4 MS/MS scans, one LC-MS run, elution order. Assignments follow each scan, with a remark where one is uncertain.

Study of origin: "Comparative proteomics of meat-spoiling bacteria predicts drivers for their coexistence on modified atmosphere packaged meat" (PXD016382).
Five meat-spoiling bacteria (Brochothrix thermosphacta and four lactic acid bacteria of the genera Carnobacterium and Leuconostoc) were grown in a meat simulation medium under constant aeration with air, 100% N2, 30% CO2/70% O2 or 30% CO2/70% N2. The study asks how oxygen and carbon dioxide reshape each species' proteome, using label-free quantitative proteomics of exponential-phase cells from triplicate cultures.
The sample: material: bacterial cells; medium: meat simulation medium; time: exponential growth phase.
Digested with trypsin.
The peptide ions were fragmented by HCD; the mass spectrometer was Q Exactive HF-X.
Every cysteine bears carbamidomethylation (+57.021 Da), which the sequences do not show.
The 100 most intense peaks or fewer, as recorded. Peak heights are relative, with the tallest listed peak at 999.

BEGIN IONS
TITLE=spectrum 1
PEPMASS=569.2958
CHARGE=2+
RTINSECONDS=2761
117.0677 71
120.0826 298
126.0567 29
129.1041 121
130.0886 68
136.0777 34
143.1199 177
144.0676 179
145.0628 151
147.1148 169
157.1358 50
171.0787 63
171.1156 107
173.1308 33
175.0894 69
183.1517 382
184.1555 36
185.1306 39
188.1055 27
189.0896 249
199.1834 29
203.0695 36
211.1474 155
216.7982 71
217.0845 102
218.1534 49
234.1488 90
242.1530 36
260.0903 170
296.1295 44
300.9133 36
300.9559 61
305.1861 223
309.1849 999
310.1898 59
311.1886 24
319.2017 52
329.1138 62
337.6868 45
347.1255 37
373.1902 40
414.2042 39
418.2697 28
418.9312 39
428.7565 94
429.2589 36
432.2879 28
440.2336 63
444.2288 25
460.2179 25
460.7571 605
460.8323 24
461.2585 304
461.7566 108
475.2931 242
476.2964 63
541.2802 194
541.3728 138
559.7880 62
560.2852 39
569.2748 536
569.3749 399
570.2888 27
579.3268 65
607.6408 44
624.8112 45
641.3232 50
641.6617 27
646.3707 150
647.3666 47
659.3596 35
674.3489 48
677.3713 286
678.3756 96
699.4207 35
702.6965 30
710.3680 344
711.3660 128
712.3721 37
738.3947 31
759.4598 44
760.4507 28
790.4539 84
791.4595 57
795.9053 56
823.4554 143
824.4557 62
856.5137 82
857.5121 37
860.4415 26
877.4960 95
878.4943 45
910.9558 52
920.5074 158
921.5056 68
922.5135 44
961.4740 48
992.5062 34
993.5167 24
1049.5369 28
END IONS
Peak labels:
y_1 +K: 147.1148
y_2 +A: 218.1534
y_3 +T: 319.2017
y_4 +L: 432.2879
y_5 +M[+15.9949]: 579.3268
y_6 +M: 710.3680
y_7 +I: 823.4554
y_8 +P: 920.5074
y_8 2+: 460.7571
b_2 +DT: 217.0845
y_1-H2O: 129.1041
y_1-NH3: 130.0886
y_6-CH4SO: 646.3707
y_8-CH4SO: 856.5137
y_8-CH4SO 2+: 428.7565
b_3-H2O: 296.1295
a_2: 189.0896
parent-H2O 2+: 559.7880
y_8-CH4SO 2+ isotope: 429.2589
y_8 2+ isotope: 461.2585
y_8 2+ 2nd isotope: 461.7566
parent-H2O 2+ isotope: 560.2852
y_6 isotope: 711.3660
y_6 2nd isotope: 712.3721
y_7 isotope: 824.4557
y_8-CH4SO isotope: 857.5121
y_8 isotope: 921.5056
y_8 2nd isotope: 922.5135
Top candidate: DTPIMM[+15.9949]LTAK selected as M+1
Assignment confidence: 98%
Theoretical neutral mass: 1135.5617 Da; Source protein: Response regulator transcription factor (RAK27_17465, A0AAW9JV89); Measured neutral mass: 1136.577 Da (M+1 peak)

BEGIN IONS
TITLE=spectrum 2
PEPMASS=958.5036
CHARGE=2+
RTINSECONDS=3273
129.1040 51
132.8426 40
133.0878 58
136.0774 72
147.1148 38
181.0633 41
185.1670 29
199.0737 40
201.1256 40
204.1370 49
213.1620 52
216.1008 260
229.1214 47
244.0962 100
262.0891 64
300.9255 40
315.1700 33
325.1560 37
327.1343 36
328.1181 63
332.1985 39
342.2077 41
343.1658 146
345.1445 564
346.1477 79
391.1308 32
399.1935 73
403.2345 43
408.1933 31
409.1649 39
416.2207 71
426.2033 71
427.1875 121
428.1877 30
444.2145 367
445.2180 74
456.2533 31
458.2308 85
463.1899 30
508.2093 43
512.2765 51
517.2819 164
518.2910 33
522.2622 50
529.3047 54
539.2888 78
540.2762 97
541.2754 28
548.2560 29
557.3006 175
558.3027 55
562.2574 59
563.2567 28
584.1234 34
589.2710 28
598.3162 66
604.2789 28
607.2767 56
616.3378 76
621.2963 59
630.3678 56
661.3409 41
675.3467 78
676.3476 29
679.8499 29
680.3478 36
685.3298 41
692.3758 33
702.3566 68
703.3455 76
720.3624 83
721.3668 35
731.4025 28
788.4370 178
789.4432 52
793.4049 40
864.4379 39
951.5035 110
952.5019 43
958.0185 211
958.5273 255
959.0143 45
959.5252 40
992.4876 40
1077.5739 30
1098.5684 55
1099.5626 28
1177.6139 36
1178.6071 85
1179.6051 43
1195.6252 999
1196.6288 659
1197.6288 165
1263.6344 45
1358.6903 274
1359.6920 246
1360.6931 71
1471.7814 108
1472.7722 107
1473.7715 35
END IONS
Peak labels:
y_1 +K: 147.1148
y_2 +G: 204.1370
y_3 +Q: 332.1985
y_4 +A: 403.2345
y_5 +N: 517.2819
y_6 +I: 630.3678
y_8 +GT: 788.4370
y_9 +Y: 951.5035
y_10 +F: 1098.5684
y_11 +P: 1195.6252
y_11 2+: 598.3162
y_12 +Y: 1358.6903
y_12 2+: 679.8499
y_13 +L: 1471.7814
b_2 +TN: 216.1008
b_3 +E: 345.1445
b_4 +V: 444.2145
b_5 +L: 557.3006
b_6 +Y: 720.3624
y_1-H2O: 129.1040
y_3-NH3: 315.1700
y_11-H2O: 1177.6139
y_11-NH3: 1178.6071
b_2-NH3: 199.0737
b_3-H2O: 327.1343
b_3-NH3: 328.1181
b_4-H2O: 426.2033
b_4-NH3: 427.1875
b_5-H2O: 539.2888
b_5-NH3: 540.2762
b_6-H2O: 702.3566
b_6-NH3: 703.3455
a_4: 416.2207
a_5: 529.3047
VL-CO internal: 185.1670
EV-CO internal: 201.1256
VL internal: 213.1620
EV internal: 229.1214
NE internal: 244.0962
NEV-H2O internal: 325.1560
EVL internal: 342.2077
NEV internal: 343.1658
NEVL internal: 456.2533
imm. Y: 136.0774
b_3 isotope: 346.1477
b_4-NH3 isotope: 428.1877
b_4 isotope: 445.2180
b_5-NH3 isotope: 541.2754
b_5 isotope: 558.3027
y_12 2+ isotope: 680.3478
b_6 isotope: 721.3668
y_8 isotope: 789.4432
y_9 isotope: 952.5019
y_10 isotope: 1099.5626
y_11-NH3 isotope: 1179.6051
y_11 isotope: 1196.6288
y_11 2nd isotope: 1197.6288
y_12 isotope: 1359.6920
y_12 2nd isotope: 1360.6931
y_13 isotope: 1472.7722
y_13 2nd isotope: 1473.7715
Top candidate: TNEVLYPFYGTINAQGK selected as M+1
Assignment confidence: 99%
Theoretical neutral mass: 1913.9523 Da; Source protein: Endolytic murein transglycosylase (mltG, A0AAW9K061); Measured neutral mass: 1914.993 Da (M+1 peak)

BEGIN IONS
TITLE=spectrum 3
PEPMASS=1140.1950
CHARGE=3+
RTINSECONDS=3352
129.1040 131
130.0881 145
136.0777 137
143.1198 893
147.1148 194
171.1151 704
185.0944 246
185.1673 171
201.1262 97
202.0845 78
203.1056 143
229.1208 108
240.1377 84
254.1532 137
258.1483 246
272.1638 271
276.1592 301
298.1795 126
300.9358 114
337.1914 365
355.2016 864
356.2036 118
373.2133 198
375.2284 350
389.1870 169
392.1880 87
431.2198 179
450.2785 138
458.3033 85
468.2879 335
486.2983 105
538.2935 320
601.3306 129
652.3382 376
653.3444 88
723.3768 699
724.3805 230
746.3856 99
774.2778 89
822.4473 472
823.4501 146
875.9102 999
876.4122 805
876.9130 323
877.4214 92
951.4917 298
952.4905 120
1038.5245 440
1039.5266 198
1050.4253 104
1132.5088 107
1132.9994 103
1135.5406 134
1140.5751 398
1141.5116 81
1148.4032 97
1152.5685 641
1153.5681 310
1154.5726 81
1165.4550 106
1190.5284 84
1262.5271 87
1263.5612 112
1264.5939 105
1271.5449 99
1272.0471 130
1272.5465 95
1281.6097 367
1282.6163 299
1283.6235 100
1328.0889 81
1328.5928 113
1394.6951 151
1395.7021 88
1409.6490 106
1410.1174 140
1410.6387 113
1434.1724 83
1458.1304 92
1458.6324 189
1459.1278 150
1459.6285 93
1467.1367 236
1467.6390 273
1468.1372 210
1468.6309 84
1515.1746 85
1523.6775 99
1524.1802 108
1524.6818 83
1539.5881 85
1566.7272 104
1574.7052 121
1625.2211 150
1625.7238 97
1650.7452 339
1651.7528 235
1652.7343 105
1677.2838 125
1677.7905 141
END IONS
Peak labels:
y_1 +K: 147.1148
y_2 +E: 276.1592
y_3 +V: 375.2284
y_4 +Y: 538.2935
y_5 +N: 652.3382
y_6 +A: 723.3768
y_7 +V: 822.4473
y_8 +E: 951.4917
b_2 +AV: 171.1151
b_3 +T: 272.1638
b_4 +T: 373.2133
b_5 +I: 486.2983
b_6 +D: 601.3306
b_14: 1650.7452
y_1-H2O: 129.1040
y_1-NH3: 130.0881
y_2-H2O: 258.1483
y_15-NH3 2+: 875.9102
y_24-NH3 2+: 1458.1304
b_3-H2O: 254.1532
b_4-H2O: 355.2016
b_5-H2O: 468.2879
b_7-H2O: 746.3856
a_2: 143.1198
a_5: 458.3033
TT-H2O internal: 185.0944
VT internal: 201.1262
TT internal: 203.1056
ID internal: 229.1208
IDY internal: 392.1880
TTID internal: 431.2198
imm. Y: 136.0777
b_4-H2O isotope: 356.2036
y_5 isotope: 653.3444
y_6 isotope: 724.3805
y_7 isotope: 823.4501
y_15-NH3 2+ isotope: 876.4122
y_15-NH3 2+ 2nd isotope: 876.9130
y_15-NH3 2+ 3rd isotope: 877.4214
y_8 isotope: 952.4905
y_24-NH3 2+ isotope: 1458.6324
y_24-NH3 2+ 2nd isotope: 1459.1278
y_24-NH3 2+ 3rd isotope: 1459.6285
b_14 isotope: 1651.7528
Top candidate: AVTTIDYLYDHQDDWGDLEN[+0.9840]TEVANYVEK selected as M+1
Assignment confidence: 70%
Also possible: AVTTIDYLYDHQDDWGDLENTEVANYVEK selected as M+2 20%
Either deamidation, or the instrument picked a heavier isotope.
Source protein: DsbA family protein (RAK27_08750, A0AAW9JT19); Measured neutral mass: 3417.563 Da (M+1 peak)

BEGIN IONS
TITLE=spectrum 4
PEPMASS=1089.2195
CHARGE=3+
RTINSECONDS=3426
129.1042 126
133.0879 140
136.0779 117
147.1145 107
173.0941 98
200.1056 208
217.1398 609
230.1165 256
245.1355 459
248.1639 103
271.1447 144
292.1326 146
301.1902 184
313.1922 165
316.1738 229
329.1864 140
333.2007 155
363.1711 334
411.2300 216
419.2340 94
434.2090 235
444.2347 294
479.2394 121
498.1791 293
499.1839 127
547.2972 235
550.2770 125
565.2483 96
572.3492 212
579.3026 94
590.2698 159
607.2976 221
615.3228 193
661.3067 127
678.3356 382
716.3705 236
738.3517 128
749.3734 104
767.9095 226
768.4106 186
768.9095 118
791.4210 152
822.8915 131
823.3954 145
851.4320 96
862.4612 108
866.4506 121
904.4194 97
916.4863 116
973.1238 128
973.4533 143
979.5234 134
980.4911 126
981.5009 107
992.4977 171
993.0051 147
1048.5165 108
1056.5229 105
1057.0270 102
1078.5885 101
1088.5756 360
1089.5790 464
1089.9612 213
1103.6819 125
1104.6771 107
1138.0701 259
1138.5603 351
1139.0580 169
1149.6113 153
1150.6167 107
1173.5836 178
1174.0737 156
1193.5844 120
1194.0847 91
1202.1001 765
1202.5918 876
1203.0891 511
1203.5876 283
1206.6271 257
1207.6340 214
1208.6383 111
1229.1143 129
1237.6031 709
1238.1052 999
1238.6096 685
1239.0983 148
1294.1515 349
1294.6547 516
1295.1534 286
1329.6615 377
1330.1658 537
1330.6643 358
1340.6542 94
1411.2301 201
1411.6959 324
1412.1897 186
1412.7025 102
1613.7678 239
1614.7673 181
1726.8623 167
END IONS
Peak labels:
y_1 +K: 147.1145
y_2 +T: 248.1639
y_3 +Y: 411.2300
y_5 +GF: 615.3228
y_6 +T: 716.3705
y_8 +SI: 916.4863
y_12: 1340.6542
y_15 +GTD: 1613.7678
y_16 +L: 1726.8623
y_19 2+ +GTV: 992.4977
y_20 2+ +Q: 1056.5229
y_21 2+ +Y: 1138.0701
y_22 2+ +A: 1173.5836
y_23 2+ +G: 1202.1001
y_24 2+ +A: 1237.6031
y_25 2+ +I: 1294.1515
y_26 2+ +A: 1329.6615
b_2 +MI: 245.1355
b_3 +A: 316.1738
b_4 +Q: 444.2347
b_5 +Y: 607.2976
b_6 +A: 678.3356
b_7 +I: 791.4210
b_8 +A: 862.4612
y_1-H2O: 129.1042
y_4-NH3 2+: 271.1447
y_10-NH3 2+: 550.2770
y_23-NH3 2+: 1193.5844
b_5-NH3: 590.2698
b_6-NH3: 661.3067
a_2: 217.1398
a_5: 579.3026
AQ internal: 200.1056
QY internal: 292.1326
IAQ internal: 313.1922
AQY internal: 363.1711
YAIA internal: 419.2340
AQYA internal: 434.2090
imm. Y: 136.0779
y_19 2+ isotope: 993.0051
y_20 2+ isotope: 1057.0270
y_23-NH3 2+ isotope: 1194.0847
y_23 2+ isotope: 1202.5918
y_23 2+ 2nd isotope: 1203.0891
y_23 2+ 3rd isotope: 1203.5876
y_24 2+ isotope: 1238.1052
y_24 2+ 2nd isotope: 1238.6096
y_25 2+ isotope: 1294.6547
y_25 2+ 2nd isotope: 1295.1534
y_26 2+ isotope: 1330.1658
y_26 2+ 2nd isotope: 1330.6643
y_15 isotope: 1614.7673
Top candidate: MIAQYAIAGAYQGTVLGTDHSAESITGFYTK selected as M+1
Assignment confidence: 99%
Theoretical neutral mass: 3263.5809 Da; Source protein: NH(3)-dependent NAD(+) synthetase (nadE, A0AAW9K926); Measured neutral mass: 3264.637 Da (M+1 peak)